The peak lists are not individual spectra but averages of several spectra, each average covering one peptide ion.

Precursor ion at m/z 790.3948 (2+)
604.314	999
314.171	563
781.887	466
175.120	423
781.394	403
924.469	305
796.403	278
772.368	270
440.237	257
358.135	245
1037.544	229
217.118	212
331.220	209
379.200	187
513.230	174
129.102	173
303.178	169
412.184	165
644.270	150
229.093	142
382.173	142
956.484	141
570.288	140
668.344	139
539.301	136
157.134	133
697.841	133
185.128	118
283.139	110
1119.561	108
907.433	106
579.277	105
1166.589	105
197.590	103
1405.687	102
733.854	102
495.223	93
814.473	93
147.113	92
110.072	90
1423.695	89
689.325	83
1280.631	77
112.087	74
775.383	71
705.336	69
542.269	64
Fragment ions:
y1: 175.120
y2: 303.178
y3: 440.237
y4: 539.301
y5: 668.344
y6: 796.403
y7: 924.469
y8: 1037.544
y9: 1166.589
y10: 1280.631
b2: 185.128
b12: 1405.687
y7-17: 907.433
y11-18^2: 689.325
a2: 157.134
p-18^2: 781.394
p-17^2: 781.887
Imm-H: 110.072
Imm-R-17: 112.087
Rank 1: ALN[+0.9840]NELQQEVHQR (confidence 90%); ALNN[+0.9840]ELQQEVHQR (confidence 10%)
Mods: deamidation on N3 | Chemical formula: C65H106N22O24 | Backbone bonds with an ion: 11 of 12

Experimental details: The specimen is from Escherichia coli. Fragmented by HCD.